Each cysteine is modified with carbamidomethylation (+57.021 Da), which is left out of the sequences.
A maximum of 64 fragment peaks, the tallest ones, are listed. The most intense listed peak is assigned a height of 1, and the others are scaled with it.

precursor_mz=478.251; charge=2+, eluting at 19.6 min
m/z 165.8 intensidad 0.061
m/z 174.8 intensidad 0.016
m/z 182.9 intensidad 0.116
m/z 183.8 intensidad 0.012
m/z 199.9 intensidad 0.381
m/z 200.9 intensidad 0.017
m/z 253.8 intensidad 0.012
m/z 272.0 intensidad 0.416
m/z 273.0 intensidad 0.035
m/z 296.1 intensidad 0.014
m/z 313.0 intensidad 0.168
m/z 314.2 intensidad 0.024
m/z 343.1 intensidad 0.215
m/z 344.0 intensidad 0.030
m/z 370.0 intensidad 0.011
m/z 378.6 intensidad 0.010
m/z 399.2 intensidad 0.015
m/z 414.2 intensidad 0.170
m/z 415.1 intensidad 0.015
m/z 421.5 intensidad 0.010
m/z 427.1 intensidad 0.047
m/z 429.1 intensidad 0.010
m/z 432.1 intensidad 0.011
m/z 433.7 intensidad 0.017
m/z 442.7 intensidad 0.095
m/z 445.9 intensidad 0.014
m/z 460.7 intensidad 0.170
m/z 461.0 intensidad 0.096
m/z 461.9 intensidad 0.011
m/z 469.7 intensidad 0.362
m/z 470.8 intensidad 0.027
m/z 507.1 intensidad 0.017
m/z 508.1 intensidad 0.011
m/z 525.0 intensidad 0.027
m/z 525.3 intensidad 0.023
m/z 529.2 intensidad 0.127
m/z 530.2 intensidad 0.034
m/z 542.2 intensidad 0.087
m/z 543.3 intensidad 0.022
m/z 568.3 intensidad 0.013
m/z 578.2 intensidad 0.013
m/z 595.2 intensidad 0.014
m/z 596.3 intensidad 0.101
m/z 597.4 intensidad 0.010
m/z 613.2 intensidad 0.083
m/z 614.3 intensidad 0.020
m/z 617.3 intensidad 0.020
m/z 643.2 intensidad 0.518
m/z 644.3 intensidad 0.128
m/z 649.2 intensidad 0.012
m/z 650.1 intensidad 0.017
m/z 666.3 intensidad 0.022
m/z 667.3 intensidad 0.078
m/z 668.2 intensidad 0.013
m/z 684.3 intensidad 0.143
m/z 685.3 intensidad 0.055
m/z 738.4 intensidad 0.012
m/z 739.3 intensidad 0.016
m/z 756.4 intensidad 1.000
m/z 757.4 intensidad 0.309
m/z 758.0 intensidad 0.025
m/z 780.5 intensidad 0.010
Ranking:
- AQLNDAAPR - 99%
Modified residues: none; Monoisotopic mass: 954.4883 Da; Explained intensity: 79%; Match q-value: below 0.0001; Measured neutral mass: 954.487 Da
Assigned peaks: b2-NH3 182.9, b2 199.9, y2 272.0, b3 313.0, y3 343.1, y4 414.2, y4 13C 415.1, b4 427.1, y8++ 442.7, b5-NH3 525.3, y5 529.2, y5 13C 530.2, b5 542.2, b5 13C 543.3, b6-NH3 596.3, b6-NH3 13C 597.4, b6 613.2, b6 13C 614.3, y6 643.2, y6 13C 644.3, b7-H2O 666.3, b7-NH3 667.3, b7-NH3 13C 668.2, b7 684.3, b7 13C 685.3, y7 756.4, y7 13C 757.4

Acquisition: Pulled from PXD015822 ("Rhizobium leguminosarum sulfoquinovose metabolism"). The origin of the sample is Rhizobium cf. leguminosarum. The sample: material: whole cell lysate; treatment: sulfoquinovose. Protease for the digest: trypsin. Spectra were recorded on LTQ Orbitrap Elite using CID fragmentation. Expect fragment mass errors of up to 0.5 m/z.